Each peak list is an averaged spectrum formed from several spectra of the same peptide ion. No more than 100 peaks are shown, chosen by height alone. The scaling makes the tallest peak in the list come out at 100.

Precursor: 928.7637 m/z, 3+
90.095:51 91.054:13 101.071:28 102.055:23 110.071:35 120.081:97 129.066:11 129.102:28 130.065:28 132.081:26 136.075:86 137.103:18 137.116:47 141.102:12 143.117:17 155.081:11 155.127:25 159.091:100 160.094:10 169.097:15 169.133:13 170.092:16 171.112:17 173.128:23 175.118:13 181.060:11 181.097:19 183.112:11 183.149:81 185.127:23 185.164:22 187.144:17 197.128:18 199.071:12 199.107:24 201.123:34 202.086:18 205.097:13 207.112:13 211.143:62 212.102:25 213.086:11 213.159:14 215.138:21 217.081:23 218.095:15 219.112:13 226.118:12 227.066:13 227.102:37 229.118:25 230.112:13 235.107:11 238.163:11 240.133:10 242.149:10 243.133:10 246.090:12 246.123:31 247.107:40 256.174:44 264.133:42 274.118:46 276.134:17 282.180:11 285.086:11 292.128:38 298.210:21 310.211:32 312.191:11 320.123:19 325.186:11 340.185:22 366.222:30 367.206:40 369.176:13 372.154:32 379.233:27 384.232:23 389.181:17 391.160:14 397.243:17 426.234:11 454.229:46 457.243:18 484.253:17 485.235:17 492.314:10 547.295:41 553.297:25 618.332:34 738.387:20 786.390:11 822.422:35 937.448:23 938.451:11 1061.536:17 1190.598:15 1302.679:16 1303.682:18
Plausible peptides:
#1 QYPIVSIEDGLDESDWDGFAYQTK[Label:13C(6)15N(2)]: fairly high
PTMs: a heavy SILAC label on K24 | Calculated mass: 2783.2694 Da | Intensity explained: 38% | Taxon: Escherichia coli | Order not shown by the fragments: Q1-Y2, I4-W16, G18-F19
Interpreted peaks:
155.127	y1
256.174	y2
384.232	y3
547.295	y4
618.332	y5
822.422	y7
937.448	y8
292.128	b2
389.181	b3
137.116	y1-H2O
238.163	y2-H2O
366.222	y3-H2O
367.206	y3-NH3
274.118	b2-H2O
372.154	b3-NH3
484.253	b4-H2O
485.235	b4-NH3
101.071	a1
264.133	a2
276.134	int. GFA
310.211	int. PIV
320.123	int. DGF
391.160	int. DGFA
397.243	int. PIVS
102.055	imm. E
136.075	imm. Y
159.091	imm. W
160.094	imm. W isotope
938.451	y8 isotope

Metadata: Organism of origin: Escherichia coli. These are HCD spectra.